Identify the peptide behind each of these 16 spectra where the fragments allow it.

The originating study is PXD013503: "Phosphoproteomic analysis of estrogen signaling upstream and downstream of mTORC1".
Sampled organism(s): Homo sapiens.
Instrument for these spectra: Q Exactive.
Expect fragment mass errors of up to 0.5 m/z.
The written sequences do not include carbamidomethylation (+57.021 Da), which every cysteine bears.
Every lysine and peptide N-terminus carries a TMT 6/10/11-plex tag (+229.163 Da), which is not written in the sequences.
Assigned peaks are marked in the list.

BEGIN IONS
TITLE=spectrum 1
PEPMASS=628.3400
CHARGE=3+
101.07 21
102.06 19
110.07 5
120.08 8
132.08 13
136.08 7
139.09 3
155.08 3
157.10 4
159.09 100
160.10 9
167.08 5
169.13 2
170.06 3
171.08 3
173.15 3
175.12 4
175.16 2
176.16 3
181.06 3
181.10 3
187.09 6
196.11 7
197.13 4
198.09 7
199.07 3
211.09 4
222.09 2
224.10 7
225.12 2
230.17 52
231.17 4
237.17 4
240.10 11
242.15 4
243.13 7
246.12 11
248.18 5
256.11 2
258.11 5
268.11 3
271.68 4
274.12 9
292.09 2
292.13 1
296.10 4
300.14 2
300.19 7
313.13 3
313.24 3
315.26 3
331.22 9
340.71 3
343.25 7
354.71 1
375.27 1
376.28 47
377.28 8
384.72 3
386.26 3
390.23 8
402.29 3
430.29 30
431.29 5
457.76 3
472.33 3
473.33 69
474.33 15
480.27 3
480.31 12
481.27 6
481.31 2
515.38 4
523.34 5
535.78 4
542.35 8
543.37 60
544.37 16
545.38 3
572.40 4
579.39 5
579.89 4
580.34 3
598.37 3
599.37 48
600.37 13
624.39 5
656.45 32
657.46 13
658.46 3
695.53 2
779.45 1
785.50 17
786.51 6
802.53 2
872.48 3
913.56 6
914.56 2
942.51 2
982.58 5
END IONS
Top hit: none found

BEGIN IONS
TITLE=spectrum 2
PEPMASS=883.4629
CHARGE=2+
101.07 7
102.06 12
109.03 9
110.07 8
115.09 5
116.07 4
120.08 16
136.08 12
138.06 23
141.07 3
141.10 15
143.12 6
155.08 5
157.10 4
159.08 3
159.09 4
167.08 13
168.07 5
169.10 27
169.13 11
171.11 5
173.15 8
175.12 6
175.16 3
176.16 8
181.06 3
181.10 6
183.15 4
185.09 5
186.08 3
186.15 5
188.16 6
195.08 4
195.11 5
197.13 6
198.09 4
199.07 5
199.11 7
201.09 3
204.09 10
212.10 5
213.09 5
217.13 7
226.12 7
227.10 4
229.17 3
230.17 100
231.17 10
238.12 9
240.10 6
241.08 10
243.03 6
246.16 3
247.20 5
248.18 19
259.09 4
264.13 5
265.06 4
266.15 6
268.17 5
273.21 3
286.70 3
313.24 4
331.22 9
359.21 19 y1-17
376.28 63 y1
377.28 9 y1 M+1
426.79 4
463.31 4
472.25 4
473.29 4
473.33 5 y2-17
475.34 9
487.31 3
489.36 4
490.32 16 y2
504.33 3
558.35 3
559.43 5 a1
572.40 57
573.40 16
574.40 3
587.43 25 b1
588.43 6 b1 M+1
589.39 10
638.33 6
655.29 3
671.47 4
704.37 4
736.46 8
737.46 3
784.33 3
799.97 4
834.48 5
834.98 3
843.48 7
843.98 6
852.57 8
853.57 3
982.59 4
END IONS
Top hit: KTPET[Phospho]T[Phospho]NK
Posterior probability: 0.60
Runners-up: KT[Phospho]PETT[Phospho]NK - 0.25; KT[Phospho]PET[Phospho]TNK - 0.05
The doubt is over which residue is modified.

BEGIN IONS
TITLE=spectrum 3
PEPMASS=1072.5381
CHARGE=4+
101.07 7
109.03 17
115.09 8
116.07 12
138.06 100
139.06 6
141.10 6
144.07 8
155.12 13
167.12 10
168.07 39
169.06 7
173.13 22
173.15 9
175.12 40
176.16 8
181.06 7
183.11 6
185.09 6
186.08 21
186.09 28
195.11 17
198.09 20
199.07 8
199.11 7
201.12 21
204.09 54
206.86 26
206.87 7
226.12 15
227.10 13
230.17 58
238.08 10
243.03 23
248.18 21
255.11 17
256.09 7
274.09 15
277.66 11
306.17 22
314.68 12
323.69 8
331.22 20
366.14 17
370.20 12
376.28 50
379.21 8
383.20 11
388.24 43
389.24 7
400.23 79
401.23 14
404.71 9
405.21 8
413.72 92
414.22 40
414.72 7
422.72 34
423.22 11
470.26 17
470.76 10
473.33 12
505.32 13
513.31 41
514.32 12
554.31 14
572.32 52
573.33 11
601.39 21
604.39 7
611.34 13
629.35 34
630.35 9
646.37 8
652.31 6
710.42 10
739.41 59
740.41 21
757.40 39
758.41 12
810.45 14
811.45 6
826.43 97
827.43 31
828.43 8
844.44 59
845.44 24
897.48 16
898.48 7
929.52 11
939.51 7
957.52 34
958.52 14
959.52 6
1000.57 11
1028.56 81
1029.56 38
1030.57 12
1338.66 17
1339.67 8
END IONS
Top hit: unidentified

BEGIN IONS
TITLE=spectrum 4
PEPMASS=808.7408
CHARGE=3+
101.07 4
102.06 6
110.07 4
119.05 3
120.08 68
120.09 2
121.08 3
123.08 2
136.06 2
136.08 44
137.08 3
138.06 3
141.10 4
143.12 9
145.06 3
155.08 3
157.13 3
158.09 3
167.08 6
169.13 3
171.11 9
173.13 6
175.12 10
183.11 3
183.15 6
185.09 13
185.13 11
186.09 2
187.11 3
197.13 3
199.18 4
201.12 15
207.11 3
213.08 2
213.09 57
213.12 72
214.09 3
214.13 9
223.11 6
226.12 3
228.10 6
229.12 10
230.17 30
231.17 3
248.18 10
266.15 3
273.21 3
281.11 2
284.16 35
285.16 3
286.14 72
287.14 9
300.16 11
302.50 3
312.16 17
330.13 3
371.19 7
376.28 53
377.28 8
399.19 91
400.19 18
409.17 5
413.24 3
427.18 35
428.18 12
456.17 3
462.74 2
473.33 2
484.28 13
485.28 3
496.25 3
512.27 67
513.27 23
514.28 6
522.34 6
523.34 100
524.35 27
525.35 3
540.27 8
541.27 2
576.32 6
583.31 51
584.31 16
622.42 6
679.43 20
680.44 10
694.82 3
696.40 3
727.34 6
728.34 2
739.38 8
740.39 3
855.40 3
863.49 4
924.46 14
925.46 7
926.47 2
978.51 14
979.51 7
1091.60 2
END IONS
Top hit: no confident match

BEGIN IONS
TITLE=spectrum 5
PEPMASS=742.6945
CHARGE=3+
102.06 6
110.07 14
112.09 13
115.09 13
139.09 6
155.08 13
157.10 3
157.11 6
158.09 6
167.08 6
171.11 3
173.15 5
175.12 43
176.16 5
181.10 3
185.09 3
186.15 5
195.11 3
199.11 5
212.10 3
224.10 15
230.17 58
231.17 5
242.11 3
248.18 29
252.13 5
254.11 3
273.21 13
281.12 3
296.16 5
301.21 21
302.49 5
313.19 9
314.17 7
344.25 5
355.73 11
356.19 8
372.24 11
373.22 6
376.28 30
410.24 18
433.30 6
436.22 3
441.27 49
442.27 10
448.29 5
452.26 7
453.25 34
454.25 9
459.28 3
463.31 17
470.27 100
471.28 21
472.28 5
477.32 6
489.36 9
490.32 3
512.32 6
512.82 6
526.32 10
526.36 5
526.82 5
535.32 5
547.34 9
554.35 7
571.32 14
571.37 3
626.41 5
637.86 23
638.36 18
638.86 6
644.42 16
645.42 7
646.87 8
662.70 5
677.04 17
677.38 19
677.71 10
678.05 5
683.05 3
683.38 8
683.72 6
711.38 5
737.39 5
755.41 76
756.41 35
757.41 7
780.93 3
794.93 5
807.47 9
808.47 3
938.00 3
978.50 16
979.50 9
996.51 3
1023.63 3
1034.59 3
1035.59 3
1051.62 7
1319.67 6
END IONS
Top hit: unknown

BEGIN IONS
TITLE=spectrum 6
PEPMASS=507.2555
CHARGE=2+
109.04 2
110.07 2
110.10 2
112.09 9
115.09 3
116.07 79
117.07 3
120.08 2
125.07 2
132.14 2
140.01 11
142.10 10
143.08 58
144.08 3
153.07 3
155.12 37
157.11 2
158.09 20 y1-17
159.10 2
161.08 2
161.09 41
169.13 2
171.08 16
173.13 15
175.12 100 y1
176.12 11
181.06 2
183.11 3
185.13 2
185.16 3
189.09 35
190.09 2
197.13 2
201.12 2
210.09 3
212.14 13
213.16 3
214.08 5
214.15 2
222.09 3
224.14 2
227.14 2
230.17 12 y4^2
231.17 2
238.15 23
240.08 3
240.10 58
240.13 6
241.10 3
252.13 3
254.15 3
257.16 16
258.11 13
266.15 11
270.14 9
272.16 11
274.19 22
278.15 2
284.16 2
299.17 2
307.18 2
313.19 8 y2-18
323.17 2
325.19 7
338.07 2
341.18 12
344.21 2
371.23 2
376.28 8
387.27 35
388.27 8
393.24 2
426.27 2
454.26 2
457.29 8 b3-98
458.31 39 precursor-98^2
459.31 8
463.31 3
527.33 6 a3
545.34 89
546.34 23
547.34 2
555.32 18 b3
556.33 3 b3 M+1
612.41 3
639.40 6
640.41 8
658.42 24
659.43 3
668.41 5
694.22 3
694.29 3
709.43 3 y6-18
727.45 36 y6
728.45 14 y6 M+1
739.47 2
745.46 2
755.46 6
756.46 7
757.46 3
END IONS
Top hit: GT[Phospho]SAGRR
Posterior probability: 0.40
Runners-up: GTS[Phospho]AGRR - 0.35; GTAS[Phospho]RGR - 0.20

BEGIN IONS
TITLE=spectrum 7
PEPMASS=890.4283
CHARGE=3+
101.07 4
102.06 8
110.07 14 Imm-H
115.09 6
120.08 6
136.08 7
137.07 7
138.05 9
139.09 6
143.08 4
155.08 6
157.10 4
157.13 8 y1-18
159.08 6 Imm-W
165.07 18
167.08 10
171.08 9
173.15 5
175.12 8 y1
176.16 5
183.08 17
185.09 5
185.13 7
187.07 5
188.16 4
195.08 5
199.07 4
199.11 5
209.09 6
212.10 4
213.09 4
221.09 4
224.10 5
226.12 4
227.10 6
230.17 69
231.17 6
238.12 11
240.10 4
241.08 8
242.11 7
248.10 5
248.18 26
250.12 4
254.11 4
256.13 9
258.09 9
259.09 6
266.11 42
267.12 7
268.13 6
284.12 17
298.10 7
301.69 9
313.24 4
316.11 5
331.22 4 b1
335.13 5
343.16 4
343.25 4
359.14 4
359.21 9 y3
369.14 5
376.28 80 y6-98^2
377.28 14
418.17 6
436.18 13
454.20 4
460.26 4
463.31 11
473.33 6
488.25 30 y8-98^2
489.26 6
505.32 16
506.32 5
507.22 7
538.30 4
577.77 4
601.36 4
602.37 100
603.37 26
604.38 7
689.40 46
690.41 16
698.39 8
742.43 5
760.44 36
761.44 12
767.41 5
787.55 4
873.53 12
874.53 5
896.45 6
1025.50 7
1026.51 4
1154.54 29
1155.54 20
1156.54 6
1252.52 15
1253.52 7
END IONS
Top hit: TRKWS[Phospho]RSRSHS[Phospho]RS[Phospho]PSR
Posterior probability: 0.10
Runners-up: TRKWSRS[Phospho]RSHS[Phospho]RS[Phospho]PSR - 0.10; TRKWS[Phospho]RSRS[Phospho]HSRS[Phospho]PSR - 0.10; TRKWSRS[Phospho]RS[Phospho]HSRS[Phospho]PSR - 0.05; anything else - 0.65
The doubt is over which residue is modified.

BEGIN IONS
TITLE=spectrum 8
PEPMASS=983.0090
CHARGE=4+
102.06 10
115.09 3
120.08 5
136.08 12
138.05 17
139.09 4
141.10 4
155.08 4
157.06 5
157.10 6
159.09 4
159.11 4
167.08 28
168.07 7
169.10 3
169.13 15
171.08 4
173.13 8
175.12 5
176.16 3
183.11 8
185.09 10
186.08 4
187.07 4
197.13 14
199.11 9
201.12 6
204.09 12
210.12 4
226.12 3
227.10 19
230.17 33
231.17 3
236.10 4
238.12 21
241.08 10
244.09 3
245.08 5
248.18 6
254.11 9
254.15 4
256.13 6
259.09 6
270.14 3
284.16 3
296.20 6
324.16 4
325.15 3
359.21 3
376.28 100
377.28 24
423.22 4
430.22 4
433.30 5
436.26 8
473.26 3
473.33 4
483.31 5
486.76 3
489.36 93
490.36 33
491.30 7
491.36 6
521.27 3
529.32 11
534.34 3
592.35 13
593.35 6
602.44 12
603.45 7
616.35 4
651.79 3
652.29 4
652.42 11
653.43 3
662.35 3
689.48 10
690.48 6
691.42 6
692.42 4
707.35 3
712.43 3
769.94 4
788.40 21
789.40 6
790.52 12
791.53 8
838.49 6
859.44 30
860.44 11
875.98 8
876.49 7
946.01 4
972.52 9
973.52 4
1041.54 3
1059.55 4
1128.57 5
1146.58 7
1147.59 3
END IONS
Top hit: not identified

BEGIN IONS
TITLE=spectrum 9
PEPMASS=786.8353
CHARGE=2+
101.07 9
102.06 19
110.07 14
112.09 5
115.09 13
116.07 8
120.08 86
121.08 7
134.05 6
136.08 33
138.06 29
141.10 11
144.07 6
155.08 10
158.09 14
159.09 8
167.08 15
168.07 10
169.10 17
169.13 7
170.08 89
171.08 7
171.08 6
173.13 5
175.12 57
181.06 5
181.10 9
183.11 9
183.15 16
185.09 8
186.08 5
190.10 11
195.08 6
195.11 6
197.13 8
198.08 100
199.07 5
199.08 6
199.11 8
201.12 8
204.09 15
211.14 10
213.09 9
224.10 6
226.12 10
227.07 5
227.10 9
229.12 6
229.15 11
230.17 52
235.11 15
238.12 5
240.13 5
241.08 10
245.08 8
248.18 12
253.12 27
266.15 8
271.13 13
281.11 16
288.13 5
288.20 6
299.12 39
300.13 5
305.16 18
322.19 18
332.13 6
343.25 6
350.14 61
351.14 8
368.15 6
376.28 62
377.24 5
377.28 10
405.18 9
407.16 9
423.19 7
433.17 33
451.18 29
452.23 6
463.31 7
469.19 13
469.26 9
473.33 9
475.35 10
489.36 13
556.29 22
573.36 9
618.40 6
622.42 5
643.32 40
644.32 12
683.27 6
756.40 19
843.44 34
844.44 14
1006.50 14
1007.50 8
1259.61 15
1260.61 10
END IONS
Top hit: unassigned

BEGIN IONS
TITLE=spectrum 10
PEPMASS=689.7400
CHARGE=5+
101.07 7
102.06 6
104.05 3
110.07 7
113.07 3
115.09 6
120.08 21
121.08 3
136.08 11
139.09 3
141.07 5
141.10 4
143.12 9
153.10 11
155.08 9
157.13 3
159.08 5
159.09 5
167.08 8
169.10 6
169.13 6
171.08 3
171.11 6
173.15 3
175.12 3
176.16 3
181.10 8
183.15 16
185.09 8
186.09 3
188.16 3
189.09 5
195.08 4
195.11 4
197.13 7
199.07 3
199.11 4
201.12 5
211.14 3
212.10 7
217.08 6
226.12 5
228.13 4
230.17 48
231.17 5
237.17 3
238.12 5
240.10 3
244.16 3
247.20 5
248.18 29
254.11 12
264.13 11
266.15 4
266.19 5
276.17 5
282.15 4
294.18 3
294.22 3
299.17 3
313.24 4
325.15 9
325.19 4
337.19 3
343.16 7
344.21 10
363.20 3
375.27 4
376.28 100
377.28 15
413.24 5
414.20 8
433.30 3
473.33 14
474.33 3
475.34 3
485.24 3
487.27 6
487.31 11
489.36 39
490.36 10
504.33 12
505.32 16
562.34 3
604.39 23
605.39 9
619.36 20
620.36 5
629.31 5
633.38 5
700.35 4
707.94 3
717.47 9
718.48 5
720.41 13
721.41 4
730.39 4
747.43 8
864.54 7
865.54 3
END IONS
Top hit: unknown

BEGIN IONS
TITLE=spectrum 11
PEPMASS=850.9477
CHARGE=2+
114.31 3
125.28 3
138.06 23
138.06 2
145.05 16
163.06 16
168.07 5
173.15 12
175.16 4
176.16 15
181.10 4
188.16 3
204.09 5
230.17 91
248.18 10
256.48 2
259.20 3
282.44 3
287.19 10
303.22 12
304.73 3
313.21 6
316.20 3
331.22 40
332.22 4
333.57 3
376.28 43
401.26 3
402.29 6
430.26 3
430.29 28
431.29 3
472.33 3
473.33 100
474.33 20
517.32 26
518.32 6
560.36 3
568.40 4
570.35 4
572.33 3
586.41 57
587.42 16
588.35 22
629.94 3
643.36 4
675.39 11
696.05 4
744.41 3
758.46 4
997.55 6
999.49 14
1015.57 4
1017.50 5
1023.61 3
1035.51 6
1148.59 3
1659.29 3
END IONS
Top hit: unknown

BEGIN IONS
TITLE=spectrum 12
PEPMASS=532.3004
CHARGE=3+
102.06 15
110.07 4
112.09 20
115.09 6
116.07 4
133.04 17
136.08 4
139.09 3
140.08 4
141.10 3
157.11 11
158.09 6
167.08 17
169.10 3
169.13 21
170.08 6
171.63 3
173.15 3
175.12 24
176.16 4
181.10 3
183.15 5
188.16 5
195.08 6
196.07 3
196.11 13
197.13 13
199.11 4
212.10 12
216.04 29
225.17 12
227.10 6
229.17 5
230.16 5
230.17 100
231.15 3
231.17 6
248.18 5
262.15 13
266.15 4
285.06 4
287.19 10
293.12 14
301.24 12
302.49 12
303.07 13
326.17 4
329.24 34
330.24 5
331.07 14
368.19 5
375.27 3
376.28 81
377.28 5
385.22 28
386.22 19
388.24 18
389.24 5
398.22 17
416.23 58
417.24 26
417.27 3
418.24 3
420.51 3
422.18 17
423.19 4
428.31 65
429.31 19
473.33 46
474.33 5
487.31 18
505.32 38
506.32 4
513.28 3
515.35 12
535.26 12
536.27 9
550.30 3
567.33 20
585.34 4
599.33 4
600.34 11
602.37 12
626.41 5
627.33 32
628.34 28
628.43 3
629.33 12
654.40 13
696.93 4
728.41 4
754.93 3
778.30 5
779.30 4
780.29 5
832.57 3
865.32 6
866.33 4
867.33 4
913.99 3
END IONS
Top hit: no reliable match

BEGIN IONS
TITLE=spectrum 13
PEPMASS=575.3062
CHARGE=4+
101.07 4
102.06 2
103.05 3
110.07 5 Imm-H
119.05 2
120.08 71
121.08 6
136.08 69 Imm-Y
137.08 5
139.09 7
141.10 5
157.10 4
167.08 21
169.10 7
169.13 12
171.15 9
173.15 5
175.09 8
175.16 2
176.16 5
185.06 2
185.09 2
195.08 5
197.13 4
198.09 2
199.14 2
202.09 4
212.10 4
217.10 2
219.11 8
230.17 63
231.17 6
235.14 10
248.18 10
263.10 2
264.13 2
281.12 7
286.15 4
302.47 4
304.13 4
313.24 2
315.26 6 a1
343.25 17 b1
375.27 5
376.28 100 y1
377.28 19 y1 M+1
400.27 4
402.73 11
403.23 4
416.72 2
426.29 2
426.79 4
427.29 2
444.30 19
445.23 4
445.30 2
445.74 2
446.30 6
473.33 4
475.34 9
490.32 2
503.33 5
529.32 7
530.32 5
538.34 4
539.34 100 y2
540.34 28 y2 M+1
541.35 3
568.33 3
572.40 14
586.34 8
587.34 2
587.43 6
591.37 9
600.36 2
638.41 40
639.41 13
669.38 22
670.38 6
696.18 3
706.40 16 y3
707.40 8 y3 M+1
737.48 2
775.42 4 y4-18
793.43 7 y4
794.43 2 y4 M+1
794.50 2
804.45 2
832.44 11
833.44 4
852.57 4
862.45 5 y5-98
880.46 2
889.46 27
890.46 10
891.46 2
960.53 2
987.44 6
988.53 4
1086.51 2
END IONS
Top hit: IRMHKTLS[Phospho]SS[Phospho]YK
Posterior probability: 0.40
Runners-up: IRMHKTLSS[Phospho]S[Phospho]YK - 0.30; IRMHKTLS[Phospho]S[Phospho]SYK - 0.15; anything else - 0.15
The doubt is over which residue is modified.

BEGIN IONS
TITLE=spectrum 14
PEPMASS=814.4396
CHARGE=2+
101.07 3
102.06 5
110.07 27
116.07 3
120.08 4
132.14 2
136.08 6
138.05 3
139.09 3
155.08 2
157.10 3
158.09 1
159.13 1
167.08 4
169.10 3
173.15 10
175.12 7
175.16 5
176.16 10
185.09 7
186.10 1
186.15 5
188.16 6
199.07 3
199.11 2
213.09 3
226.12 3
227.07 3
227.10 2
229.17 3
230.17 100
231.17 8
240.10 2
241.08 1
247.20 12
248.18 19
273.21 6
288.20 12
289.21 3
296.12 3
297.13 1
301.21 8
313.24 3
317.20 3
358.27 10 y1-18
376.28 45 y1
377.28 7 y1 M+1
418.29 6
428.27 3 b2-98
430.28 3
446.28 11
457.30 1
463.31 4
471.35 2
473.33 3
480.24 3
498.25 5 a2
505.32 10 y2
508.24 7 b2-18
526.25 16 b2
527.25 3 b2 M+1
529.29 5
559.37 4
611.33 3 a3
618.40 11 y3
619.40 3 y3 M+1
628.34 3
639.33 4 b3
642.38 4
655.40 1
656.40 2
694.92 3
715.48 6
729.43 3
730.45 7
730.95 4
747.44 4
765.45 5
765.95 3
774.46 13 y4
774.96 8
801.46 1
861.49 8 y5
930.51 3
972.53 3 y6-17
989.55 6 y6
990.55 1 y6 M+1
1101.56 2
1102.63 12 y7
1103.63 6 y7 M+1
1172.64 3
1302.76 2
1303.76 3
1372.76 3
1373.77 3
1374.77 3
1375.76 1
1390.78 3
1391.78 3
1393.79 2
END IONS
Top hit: S[Phospho]ELQSRIEK
Posterior probability: 0.90

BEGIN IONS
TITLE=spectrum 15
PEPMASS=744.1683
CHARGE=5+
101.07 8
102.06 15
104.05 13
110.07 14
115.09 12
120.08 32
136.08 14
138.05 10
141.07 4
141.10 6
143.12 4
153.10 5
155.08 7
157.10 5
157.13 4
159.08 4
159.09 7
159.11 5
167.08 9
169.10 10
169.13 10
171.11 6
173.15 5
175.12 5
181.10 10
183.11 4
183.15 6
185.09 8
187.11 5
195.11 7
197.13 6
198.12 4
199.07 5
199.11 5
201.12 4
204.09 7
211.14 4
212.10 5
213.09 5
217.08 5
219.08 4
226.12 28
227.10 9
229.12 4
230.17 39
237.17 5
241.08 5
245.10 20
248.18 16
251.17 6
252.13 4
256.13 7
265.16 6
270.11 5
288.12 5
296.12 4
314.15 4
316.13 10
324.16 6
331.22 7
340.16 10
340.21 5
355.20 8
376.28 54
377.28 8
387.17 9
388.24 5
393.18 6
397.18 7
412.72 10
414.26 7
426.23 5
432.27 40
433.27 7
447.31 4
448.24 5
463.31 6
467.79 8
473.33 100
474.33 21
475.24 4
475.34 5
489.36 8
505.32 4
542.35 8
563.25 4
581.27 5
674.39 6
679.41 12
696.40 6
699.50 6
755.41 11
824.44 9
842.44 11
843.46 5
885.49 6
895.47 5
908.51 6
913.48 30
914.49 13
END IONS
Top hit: unassigned

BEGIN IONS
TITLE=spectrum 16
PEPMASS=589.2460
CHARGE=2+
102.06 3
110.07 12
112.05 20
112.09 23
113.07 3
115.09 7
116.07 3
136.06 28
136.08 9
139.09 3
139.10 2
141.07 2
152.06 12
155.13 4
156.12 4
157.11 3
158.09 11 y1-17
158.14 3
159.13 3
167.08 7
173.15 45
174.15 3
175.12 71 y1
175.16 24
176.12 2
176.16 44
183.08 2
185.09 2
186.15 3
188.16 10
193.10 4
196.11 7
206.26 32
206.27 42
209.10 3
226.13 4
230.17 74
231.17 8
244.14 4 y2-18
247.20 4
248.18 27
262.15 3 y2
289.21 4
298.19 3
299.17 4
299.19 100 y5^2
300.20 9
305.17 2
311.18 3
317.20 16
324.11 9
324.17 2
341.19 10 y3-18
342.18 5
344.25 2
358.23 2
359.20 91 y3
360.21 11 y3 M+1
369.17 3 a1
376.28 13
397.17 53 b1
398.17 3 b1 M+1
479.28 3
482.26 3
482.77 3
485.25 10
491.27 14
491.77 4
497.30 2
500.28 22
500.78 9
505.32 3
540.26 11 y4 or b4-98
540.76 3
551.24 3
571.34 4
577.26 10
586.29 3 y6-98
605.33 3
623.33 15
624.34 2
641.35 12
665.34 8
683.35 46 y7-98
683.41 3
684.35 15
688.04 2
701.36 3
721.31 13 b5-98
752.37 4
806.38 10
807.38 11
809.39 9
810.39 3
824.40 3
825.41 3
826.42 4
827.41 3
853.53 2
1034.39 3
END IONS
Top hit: S[Phospho]PSGT[Phospho]PSR
Posterior probability: 0.75
Runners-up: S[Phospho]PSGTPS[Phospho]R - 0.10; SPS[Phospho]GT[Phospho]PSR - 0.05
The doubt is over which residue is modified.